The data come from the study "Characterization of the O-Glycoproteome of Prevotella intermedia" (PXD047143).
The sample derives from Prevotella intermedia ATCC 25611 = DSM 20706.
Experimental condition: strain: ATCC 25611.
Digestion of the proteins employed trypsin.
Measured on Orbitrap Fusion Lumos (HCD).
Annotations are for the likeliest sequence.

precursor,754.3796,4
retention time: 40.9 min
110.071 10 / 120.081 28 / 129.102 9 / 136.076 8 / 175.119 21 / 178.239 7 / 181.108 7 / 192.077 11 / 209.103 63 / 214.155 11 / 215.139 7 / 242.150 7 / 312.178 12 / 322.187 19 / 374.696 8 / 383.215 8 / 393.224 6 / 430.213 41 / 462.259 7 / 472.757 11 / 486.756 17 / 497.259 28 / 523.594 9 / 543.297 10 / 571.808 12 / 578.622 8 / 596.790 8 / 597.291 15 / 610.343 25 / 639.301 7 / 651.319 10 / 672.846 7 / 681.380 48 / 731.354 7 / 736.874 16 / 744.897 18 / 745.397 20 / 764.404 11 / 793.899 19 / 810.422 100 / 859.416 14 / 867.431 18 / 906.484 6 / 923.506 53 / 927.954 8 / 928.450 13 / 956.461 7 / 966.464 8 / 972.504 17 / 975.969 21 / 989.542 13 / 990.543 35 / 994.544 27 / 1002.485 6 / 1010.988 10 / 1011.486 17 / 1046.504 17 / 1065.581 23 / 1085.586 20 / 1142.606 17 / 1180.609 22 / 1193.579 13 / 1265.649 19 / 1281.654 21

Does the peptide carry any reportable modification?
Yes, the peptide has oxidation on W12.

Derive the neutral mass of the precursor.
Neutral mass = 4 × (m/z − 1.00728) = 3013.489 Da.

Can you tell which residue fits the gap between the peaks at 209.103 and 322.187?
The difference is 113.084, which corresponds to leucine or isoleucine (L/I), residue mass 113.084.

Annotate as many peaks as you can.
{"imm H": 110.071, "imm F": 120.081, "y1": 175.119, "a2": 181.108, "b2": 209.103, "internal QI-CO": 214.155, "internal QI": 242.150, "y2": 312.178, "b3": 322.187, "y3": 383.215, "b4": 393.224, "b8 2+": 430.213, "y8 2+": 462.259, "b9 2+": 486.756, "y4": 497.259, "b10 2+": 543.297, "b11 2+": 571.808, "b15 3+": 578.622, "y5": 610.343, "b12 2+": 672.846, "y6": 681.380, "b7": 731.354, "b13 2+": 736.874, "b14 2+": 793.899, "y7": 810.422, "b8": 859.416, "b15 2+": 867.431, "y8-NH3": 906.484, "y8": 923.506, "y16-H2O 2+": 927.954, "y16-H2O 2+ isotope": 928.450, "y17-H2O 2+": 956.461, "b17-H2O 2+": 966.464, "b9": 972.504, "y9": 994.544, "b18 2+": 1010.988, "b18 2+ isotope": 1011.486, "b19 2+": 1046.504, "y10": 1065.581, "b10": 1085.586, "b11": 1142.606, "y11": 1180.609, "y12": 1281.654}

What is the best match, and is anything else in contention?
AHIANSHQILGW[Oxidation]QNFTDAAIEALNAHR
Reliability: 0.90